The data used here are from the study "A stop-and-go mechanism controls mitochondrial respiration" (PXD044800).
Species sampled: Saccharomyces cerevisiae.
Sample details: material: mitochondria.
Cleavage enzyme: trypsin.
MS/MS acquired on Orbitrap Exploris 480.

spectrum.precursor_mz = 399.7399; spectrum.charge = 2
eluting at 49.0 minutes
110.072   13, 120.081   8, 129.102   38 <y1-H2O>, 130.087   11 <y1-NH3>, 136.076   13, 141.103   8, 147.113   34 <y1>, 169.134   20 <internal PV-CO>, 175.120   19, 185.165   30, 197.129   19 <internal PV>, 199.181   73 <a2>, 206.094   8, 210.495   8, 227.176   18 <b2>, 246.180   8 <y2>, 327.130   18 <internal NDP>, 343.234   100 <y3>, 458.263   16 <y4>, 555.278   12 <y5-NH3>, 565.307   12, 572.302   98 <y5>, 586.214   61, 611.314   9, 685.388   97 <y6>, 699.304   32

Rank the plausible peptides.
IINDPVK (99%)

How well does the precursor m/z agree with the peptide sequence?
Since the calculated m/z is 399.7396, the error works out to +0.7 ppm.

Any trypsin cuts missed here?
No missed cleavages.